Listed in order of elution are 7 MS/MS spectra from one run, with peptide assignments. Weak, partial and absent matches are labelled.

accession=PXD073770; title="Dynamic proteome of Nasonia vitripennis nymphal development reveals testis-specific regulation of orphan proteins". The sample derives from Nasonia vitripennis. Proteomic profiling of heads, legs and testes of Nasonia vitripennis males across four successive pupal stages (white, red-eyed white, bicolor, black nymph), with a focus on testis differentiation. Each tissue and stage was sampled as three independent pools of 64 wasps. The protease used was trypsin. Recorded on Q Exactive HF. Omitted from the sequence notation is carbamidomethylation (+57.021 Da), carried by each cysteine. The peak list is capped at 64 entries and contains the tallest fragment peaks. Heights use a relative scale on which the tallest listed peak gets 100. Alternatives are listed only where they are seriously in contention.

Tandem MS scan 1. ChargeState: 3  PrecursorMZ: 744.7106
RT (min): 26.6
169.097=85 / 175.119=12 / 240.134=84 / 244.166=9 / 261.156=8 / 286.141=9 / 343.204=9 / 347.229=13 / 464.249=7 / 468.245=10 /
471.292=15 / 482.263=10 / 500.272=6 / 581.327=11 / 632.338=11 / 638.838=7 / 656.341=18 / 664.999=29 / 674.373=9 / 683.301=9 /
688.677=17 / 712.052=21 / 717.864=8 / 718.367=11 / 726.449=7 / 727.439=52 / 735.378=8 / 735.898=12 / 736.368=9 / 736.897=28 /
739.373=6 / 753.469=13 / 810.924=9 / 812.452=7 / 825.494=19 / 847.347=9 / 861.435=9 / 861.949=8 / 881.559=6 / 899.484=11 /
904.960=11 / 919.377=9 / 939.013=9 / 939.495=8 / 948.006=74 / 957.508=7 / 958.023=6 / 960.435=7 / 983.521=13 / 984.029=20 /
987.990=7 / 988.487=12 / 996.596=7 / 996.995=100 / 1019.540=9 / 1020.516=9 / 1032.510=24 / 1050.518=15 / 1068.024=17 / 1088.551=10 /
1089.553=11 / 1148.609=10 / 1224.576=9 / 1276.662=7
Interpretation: PAAPSSTSVGAASRS[Phospho]PSKAVAPR
ID confidence: favoured, 80%
Could also be: PAAPSSTSVGAAS[Phospho]RSPSKAVAPR (outside chance, 10%)
Interpreted peaks (top candidate):
169.097=85 "b2" / 175.119=12 "y1" / 240.134=84 "b3" / 244.166=9 "?" / 261.156=8 "?" / 286.141=9 "?" / 343.204=9 "y3" / 347.229=13 "?" / 464.249=7 "?" / 468.245=10 "?" /
471.292=15 "?" / 482.263=10 "?" / 500.272=6 "?" / 581.327=11 "?" / 632.338=11 "?" / 638.838=7 "?" / 656.341=18 "?" / 664.999=29 "y20 3+" / 674.373=9 "?" / 683.301=9 "?" /
688.677=17 "y21 3+" / 712.052=21 "p-H3PO4 3+" / 717.864=8 "y14 2+" / 718.367=11 "y14 2+ isotope" / 726.449=7 "?" / 727.439=52 "?" / 735.378=8 "?" / 735.898=12 "?" / 736.368=9 "?" / 736.897=28 "?" /
739.373=6 "?" / 753.469=13 "?" / 810.924=9 "y16 2+" / 812.452=7 "y17-H3PO4 2+" / 825.494=19 "y8" / 847.347=9 "?" / 861.435=9 "y17 2+" / 861.949=8 "?" / 881.559=6 "?" / 899.484=11 "y19-H3PO4 2+" /
904.960=11 "y18 2+" / 919.377=9 "?" / 939.013=9 "?" / 939.495=8 "?" / 948.006=74 "y20-H3PO4 2+" / 957.508=7 "?" / 958.023=6 "?" / 960.435=7 "?" / 983.521=13 "y21-H3PO4 2+" / 984.029=20 "y21-H3PO4 2+ isotope" /
987.990=7 "y20-H2O 2+" / 988.487=12 "y20-NH3 2+" / 996.596=7 "?" / 996.995=100 "y20 2+" / 1019.540=9 "?" / 1020.516=9 "b22-H2O 2+" / 1032.510=24 "y21 2+" / 1050.518=15 "?" / 1068.024=17 "y22 2+" / 1088.551=10 "?" /
1089.553=11 "?" / 1148.609=10 "y10" / 1224.576=9 "?" / 1276.662=7 "?"

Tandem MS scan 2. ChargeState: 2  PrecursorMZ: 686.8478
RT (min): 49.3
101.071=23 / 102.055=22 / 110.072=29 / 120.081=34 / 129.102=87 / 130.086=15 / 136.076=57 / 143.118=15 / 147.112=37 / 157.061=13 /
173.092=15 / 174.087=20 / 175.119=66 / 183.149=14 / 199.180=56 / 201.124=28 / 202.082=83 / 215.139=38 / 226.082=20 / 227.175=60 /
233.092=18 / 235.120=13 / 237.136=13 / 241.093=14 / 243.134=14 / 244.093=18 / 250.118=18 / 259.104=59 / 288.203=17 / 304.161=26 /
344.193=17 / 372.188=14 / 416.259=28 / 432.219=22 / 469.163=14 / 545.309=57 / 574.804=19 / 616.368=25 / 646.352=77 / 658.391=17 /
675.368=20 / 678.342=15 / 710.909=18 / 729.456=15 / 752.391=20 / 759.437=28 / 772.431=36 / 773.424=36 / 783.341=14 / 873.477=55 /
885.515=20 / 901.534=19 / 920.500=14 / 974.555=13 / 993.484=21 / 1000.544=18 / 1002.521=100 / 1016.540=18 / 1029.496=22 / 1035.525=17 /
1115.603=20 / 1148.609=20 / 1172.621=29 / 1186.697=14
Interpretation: ENQDLNLEQIR picked at isotope +1
ID confidence: secure, 99%
Interpreted peaks:
101.071=23 "immonium Q" / 102.055=22 "a1" / 110.072=29 "?" / 120.081=34 "?" / 129.102=87 "?" / 130.086=15 "?" / 136.076=57 "?" / 143.118=15 "?" / 147.112=37 "?" / 157.061=13 "?" /
173.092=15 "?" / 174.087=20 "?" / 175.119=66 "y1" / 183.149=14 "?" / 199.180=56 "?" / 201.124=28 "?" / 202.082=83 "?" / 215.139=38 "?" / 226.082=20 "b2-H2O" / 227.175=60 "?" /
233.092=18 "?" / 235.120=13 "?" / 237.136=13 "?" / 241.093=14 "?" / 243.134=14 "?" / 244.093=18 "b2" / 250.118=18 "?" / 259.104=59 "?" / 288.203=17 "y2" / 304.161=26 "?" /
344.193=17 "?" / 372.188=14 "?" / 416.259=28 "y3" / 432.219=22 "?" / 469.163=14 "b4-H2O" / 545.309=57 "y4" / 574.804=19 "?" / 616.368=25 "?" / 646.352=77 "?" / 658.391=17 "y5" /
675.368=20 "?" / 678.342=15 "?" / 710.909=18 "?" / 729.456=15 "?" / 752.391=20 "?" / 759.437=28 "?" / 772.431=36 "y6" / 773.424=36 "?" / 783.341=14 "?" / 873.477=55 "?" /
885.515=20 "y7" / 901.534=19 "?" / 920.500=14 "?" / 974.555=13 "?" / 993.484=21 "?" / 1000.544=18 "y8" / 1002.521=100 "?" / 1016.540=18 "?" / 1029.496=22 "?" / 1035.525=17 "?" /
1115.603=20 "?" / 1148.609=20 "?" / 1172.621=29 "?" / 1186.697=14 "?"

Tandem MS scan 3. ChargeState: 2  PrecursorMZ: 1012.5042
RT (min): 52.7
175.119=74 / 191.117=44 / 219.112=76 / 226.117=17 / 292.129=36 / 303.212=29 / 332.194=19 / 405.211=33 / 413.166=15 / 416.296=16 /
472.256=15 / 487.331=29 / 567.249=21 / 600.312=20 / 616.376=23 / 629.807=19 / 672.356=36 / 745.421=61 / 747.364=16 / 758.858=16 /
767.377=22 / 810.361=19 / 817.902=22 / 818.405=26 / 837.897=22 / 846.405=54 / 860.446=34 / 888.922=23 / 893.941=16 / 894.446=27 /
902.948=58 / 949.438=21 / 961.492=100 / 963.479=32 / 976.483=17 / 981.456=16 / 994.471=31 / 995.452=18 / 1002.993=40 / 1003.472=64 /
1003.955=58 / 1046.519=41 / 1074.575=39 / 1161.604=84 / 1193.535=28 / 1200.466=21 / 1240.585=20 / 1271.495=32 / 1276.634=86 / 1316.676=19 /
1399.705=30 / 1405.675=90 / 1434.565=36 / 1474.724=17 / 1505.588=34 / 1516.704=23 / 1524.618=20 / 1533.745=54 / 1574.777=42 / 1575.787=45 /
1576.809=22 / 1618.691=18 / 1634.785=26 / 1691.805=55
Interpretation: AFLGTQEDSITDEEAIKR picked at isotope +1
ID confidence: secure, 99%
Interpreted peaks:
175.119=74 "y1" / 191.117=44 "a2" / 219.112=76 "b2" / 226.117=17 "?" / 292.129=36 "?" / 303.212=29 "y2" / 332.194=19 "b3" / 405.211=33 "?" / 413.166=15 "?" / 416.296=16 "y3" /
472.256=15 "b5-H2O" / 487.331=29 "y4" / 567.249=21 "?" / 600.312=20 "b6-H2O" / 616.376=23 "y5" / 629.807=19 "?" / 672.356=36 "?" / 745.421=61 "y6" / 747.364=16 "b7" / 758.858=16 "y13-NH3 2+" /
767.377=22 "y13 2+" / 810.361=19 "?" / 817.902=22 "y14 2+" / 818.405=26 "y14 2+ isotope" / 837.897=22 "y15-NH3 2+" / 846.405=54 "y15 2+" / 860.446=34 "y7" / 888.922=23 "?" / 893.941=16 "y16-H2O 2+" / 894.446=27 "y16-H2O 2+ isotope" /
902.948=58 "y16 2+" / 949.438=21 "?" / 961.492=100 "y8" / 963.479=32 "?" / 976.483=17 "y17 2+" / 981.456=16 "?" / 994.471=31 "?" / 995.452=18 "?" / 1002.993=40 "p-H2O 2+" / 1003.472=64 "?" /
1003.955=58 "?" / 1046.519=41 "?" / 1074.575=39 "y9" / 1161.604=84 "y10" / 1193.535=28 "?" / 1200.466=21 "?" / 1240.585=20 "?" / 1271.495=32 "?" / 1276.634=86 "y11" / 1316.676=19 "?" /
1399.705=30 "?" / 1405.675=90 "y12" / 1434.565=36 "?" / 1474.724=17 "?" / 1505.588=34 "?" / 1516.704=23 "y13-NH3" / 1524.618=20 "?" / 1533.745=54 "y13" / 1574.777=42 "?" / 1575.787=45 "?" /
1576.809=22 "?" / 1618.691=18 "?" / 1634.785=26 "y14" / 1691.805=55 "y15"

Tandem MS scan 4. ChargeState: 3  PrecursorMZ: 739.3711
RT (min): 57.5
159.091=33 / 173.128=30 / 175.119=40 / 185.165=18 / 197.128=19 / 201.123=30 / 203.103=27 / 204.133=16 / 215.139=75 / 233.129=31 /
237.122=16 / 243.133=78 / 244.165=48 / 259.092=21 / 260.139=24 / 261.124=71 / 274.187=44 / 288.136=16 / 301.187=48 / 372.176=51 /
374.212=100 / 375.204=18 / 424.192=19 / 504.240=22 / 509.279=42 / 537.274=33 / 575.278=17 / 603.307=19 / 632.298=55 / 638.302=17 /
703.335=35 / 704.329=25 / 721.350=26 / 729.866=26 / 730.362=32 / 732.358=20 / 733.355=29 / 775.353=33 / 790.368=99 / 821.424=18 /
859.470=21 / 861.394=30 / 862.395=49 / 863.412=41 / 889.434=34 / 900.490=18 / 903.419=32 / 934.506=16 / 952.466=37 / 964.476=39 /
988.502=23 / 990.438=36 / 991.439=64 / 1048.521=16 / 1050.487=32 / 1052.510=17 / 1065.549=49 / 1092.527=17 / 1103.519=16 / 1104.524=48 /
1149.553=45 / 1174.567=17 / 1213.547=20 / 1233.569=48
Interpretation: LNNIHTQMLPYVSAGGEDVR picked at isotope +2
ID confidence: secure, 99%
Interpreted peaks:
159.091=33 "?" / 173.128=30 "?" / 175.119=40 "y1" / 185.165=18 "?" / 197.128=19 "?" / 201.123=30 "?" / 203.103=27 "?" / 204.133=16 "?" / 215.139=75 "?" / 233.129=31 "?" /
237.122=16 "?" / 243.133=78 "?" / 244.165=48 "?" / 259.092=21 "?" / 260.139=24 "?" / 261.124=71 "?" / 274.187=44 "y2" / 288.136=16 "?" / 301.187=48 "?" / 372.176=51 "?" /
374.212=100 "?" / 375.204=18 "?" / 424.192=19 "?" / 504.240=22 "?" / 509.279=42 "?" / 537.274=33 "?" / 575.278=17 "y5" / 603.307=19 "?" / 632.298=55 "y6" / 638.302=17 "?" /
703.335=35 "y7" / 704.329=25 "?" / 721.350=26 "?" / 729.866=26 "?" / 730.362=32 "?" / 732.358=20 "?" / 733.355=29 "?" / 775.353=33 "?" / 790.368=99 "y8" / 821.424=18 "b7" /
859.470=21 "?" / 861.394=30 "?" / 862.395=49 "?" / 863.412=41 "?" / 889.434=34 "y9" / 900.490=18 "?" / 903.419=32 "?" / 934.506=16 "?" / 952.466=37 "b8" / 964.476=39 "?" /
988.502=23 "?" / 990.438=36 "?" / 991.439=64 "?" / 1048.521=16 "b9-NH3" / 1050.487=32 "?" / 1052.510=17 "?" / 1065.549=49 "b9" / 1092.527=17 "?" / 1103.519=16 "?" / 1104.524=48 "?" /
1149.553=45 "y11" / 1174.567=17 "?" / 1213.547=20 "?" / 1233.569=48 "?"

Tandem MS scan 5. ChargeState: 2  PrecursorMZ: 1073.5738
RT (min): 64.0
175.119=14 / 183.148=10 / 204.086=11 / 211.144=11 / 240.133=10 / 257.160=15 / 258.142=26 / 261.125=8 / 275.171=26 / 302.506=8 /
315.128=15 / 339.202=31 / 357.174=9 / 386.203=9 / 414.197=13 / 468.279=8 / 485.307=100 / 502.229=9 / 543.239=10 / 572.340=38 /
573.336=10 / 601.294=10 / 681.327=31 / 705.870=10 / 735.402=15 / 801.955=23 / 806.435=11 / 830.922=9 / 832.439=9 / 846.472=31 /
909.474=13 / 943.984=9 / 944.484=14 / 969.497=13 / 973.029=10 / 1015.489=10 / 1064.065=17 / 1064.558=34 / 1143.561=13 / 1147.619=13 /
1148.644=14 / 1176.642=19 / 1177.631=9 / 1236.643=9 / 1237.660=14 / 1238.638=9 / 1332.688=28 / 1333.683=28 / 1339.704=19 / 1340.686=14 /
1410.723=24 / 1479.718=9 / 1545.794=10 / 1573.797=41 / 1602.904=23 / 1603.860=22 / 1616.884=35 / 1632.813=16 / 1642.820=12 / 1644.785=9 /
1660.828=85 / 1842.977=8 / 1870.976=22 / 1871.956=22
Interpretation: AENVEPLRGPIYAYSPLQK picked at isotope +1
ID confidence: secure, 99%
Interpreted peaks:
175.119=14 "?" / 183.148=10 "internal PL-CO" / 204.086=11 "?" / 211.144=11 "internal PL" / 240.133=10 "?" / 257.160=15 "y2-H2O" / 258.142=26 "y2-NH3" / 261.125=8 "?" / 275.171=26 "y2" / 302.506=8 "?" /
315.128=15 "b3" / 339.202=31 "internal PLQ" / 357.174=9 "?" / 386.203=9 "a4" / 414.197=13 "b4" / 468.279=8 "y4-NH3" / 485.307=100 "y4" / 502.229=9 "?" / 543.239=10 "b5" / 572.340=38 "y5" /
573.336=10 "?" / 601.294=10 "?" / 681.327=31 "?" / 705.870=10 "b13 2+" / 735.402=15 "y6" / 801.955=23 "y14 2+" / 806.435=11 "y7" / 830.922=9 "b15 2+" / 832.439=9 "?" / 846.472=31 "?" /
909.474=13 "b8" / 943.984=9 "?" / 944.484=14 "?" / 969.497=13 "y8" / 973.029=10 "y17 2+" / 1015.489=10 "?" / 1064.065=17 "p-H2O 2+" / 1064.558=34 "p-NH3 2+" / 1143.561=13 "?" / 1147.619=13 "?" /
1148.644=14 "a11" / 1176.642=19 "b11" / 1177.631=9 "?" / 1236.643=9 "y11" / 1237.660=14 "?" / 1238.638=9 "?" / 1332.688=28 "?" / 1333.683=28 "?" / 1339.704=19 "b12" / 1340.686=14 "?" /
1410.723=24 "b13" / 1479.718=9 "?" / 1545.794=10 "a14" / 1573.797=41 "b14" / 1602.904=23 "y14" / 1603.860=22 "?" / 1616.884=35 "?" / 1632.813=16 "?" / 1642.820=12 "b15-H2O" / 1644.785=9 "?" /
1660.828=85 "b15" / 1842.977=8 "a17" / 1870.976=22 "b17" / 1871.956=22 "?"

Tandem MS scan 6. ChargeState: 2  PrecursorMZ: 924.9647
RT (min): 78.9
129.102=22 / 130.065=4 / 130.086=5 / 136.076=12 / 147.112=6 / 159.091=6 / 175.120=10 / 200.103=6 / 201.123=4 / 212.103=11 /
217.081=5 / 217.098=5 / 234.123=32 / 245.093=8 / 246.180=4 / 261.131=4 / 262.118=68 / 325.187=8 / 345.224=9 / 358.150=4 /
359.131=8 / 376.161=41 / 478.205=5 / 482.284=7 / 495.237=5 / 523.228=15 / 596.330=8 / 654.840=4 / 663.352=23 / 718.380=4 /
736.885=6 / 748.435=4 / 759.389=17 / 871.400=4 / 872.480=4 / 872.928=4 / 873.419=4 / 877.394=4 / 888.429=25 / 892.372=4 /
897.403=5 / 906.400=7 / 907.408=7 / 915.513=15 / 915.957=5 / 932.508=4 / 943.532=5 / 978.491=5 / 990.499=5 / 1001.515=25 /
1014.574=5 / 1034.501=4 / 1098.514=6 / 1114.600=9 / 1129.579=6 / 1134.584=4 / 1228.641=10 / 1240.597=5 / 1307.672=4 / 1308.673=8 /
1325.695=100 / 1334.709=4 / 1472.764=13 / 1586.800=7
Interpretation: NFNFPNLLEYNHGLR picked at isotope +1
ID confidence: secure, 99%
Interpreted peaks:
129.102=22 "?" / 130.065=4 "?" / 130.086=5 "?" / 136.076=12 "immonium Y" / 147.112=6 "?" / 159.091=6 "?" / 175.120=10 "y1" / 200.103=6 "?" / 201.123=4 "?" / 212.103=11 "internal PN" /
217.081=5 "?" / 217.098=5 "?" / 234.123=32 "a2" / 245.093=8 "b2-NH3" / 246.180=4 "?" / 261.131=4 "?" / 262.118=68 "b2" / 325.187=8 "internal PNL" / 345.224=9 "y3" / 358.150=4 "b3-H2O" /
359.131=8 "b3-NH3" / 376.161=41 "b3" / 478.205=5 "?" / 482.284=7 "y4" / 495.237=5 "a4" / 523.228=15 "b4" / 596.330=8 "y5" / 654.840=4 "y11-NH3 2+" / 663.352=23 "y11 2+" / 718.380=4 "?" /
736.885=6 "y12 2+" / 748.435=4 "?" / 759.389=17 "y6" / 871.400=4 "y7-NH3" / 872.480=4 "?" / 872.928=4 "?" / 873.419=4 "?" / 877.394=4 "?" / 888.429=25 "y7" / 892.372=4 "?" /
897.403=5 "?" / 906.400=7 "?" / 907.408=7 "?" / 915.513=15 "?" / 915.957=5 "p-NH3 2+" / 932.508=4 "?" / 943.532=5 "?" / 978.491=5 "?" / 990.499=5 "?" / 1001.515=25 "y8" /
1014.574=5 "?" / 1034.501=4 "?" / 1098.514=6 "?" / 1114.600=9 "y9" / 1129.579=6 "?" / 1134.584=4 "?" / 1228.641=10 "y10" / 1240.597=5 "?" / 1307.672=4 "?" / 1308.673=8 "y11-NH3" /
1325.695=100 "y11" / 1334.709=4 "?" / 1472.764=13 "y12" / 1586.800=7 "y13"

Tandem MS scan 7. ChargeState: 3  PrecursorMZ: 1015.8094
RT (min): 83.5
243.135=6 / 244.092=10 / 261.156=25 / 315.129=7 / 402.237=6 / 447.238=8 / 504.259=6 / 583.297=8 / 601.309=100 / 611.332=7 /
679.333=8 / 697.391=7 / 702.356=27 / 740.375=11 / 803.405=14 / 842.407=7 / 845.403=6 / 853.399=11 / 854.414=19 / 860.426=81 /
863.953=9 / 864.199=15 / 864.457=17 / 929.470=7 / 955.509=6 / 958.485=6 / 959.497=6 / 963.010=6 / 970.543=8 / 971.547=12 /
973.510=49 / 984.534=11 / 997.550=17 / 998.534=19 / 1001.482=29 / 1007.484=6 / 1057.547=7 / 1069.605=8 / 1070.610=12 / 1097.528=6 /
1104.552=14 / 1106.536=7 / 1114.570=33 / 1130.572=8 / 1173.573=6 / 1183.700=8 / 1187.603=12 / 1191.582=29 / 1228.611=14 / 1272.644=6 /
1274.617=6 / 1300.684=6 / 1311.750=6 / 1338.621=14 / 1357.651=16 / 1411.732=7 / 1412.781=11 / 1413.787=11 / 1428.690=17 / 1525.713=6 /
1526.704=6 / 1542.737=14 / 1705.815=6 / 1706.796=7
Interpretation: GVFHGLENFINEANYM[Oxidation]SMIGTTPGWGGK picked at isotope +2
ID confidence: secure, 99%
Interpreted peaks:
243.135=6 "internal LE" / 244.092=10 "internal EN" / 261.156=25 "y3" / 315.129=7 "internal NEA" / 402.237=6 "?" / 447.238=8 "y4" / 504.259=6 "y5" / 583.297=8 "?" / 601.309=100 "y6" / 611.332=7 "b6" /
679.333=8 "b12 2+" / 697.391=7 "?" / 702.356=27 "y7" / 740.375=11 "b7" / 803.405=14 "y8" / 842.407=7 "y9-H2O" / 845.403=6 "?" / 853.399=11 "b15 2+" / 854.414=19 "b8" / 860.426=81 "y9" /
863.953=9 "?" / 864.199=15 "?" / 864.457=17 "?" / 929.470=7 "?" / 955.509=6 "y10-H2O" / 958.485=6 "?" / 959.497=6 "?" / 963.010=6 "?" / 970.543=8 "?" / 971.547=12 "?" /
973.510=49 "y10" / 984.534=11 "?" / 997.550=17 "?" / 998.534=19 "?" / 1001.482=29 "b9" / 1007.484=6 "?" / 1057.547=7 "?" / 1069.605=8 "?" / 1070.610=12 "?" / 1097.528=6 "?" /
1104.552=14 "y11" / 1106.536=7 "?" / 1114.570=33 "b10" / 1130.572=8 "?" / 1173.573=6 "y12-H2O" / 1183.700=8 "?" / 1187.603=12 "?" / 1191.582=29 "y12" / 1228.611=14 "b11" / 1272.644=6 "?" /
1274.617=6 "y13-CH4SO" / 1300.684=6 "?" / 1311.750=6 "?" / 1338.621=14 "y13" / 1357.651=16 "b12" / 1411.732=7 "?" / 1412.781=11 "?" / 1413.787=11 "?" / 1428.690=17 "b13" / 1525.713=6 "b14-NH3" /
1526.704=6 "b14-NH3 isotope" / 1542.737=14 "b14" / 1705.815=6 "b15" / 1706.796=7 "?"